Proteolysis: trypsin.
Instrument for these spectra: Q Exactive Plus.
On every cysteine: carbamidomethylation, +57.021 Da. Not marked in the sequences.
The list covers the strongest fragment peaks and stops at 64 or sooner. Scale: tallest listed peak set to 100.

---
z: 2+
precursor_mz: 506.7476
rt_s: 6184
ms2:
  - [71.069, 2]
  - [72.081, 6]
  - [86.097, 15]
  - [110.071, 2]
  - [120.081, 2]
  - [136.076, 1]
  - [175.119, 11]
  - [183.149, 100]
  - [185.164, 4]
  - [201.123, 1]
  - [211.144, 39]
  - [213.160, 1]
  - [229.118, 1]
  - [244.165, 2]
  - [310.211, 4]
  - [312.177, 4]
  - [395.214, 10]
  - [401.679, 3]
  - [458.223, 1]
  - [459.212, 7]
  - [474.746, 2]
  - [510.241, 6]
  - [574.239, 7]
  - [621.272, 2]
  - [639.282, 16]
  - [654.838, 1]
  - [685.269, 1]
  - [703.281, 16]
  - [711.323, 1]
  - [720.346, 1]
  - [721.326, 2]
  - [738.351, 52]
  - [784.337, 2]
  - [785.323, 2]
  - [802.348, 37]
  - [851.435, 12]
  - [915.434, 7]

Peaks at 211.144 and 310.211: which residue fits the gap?
That is a gap of 99.067, so it matches valine (V) (residue mass 99.068).

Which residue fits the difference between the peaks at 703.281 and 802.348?
Subtraction gives 99.067, which matches the residue mass of valine (V) (99.068).

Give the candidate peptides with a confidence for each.
1. PIVEDM(ox)HR	0.99

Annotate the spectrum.
a2 (183.149) | y6-CH4SO (738.351) | b2 (211.144) | y6 (802.348) | y5-CH4SO (639.282) | y5 (703.281) | Imm-L/I (86.097) | y7-CH4SO (851.435) | y1 (175.119) | y3-CH4SO (395.214) | y3 (459.212) | y7 (915.434) | y4 (574.239) | y4-CH4SO (510.241) | Imm-V (72.081) | IV-CO internal (185.164) | b3 (310.211) | y2 (312.177) | y6++ (401.679) | y6-NH3 (785.323) | precursor-CH4SO++ (474.746) | Imm-H (110.071) | y6-H2O (784.337) | y5-H2O (685.269) | VE-CO internal (201.123) | IV internal (213.160) | y7++ (458.223) | VE internal (229.118)

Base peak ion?
m/z 183.149, ion a2, the first 2 residues (PI), charge 1+, minus CO.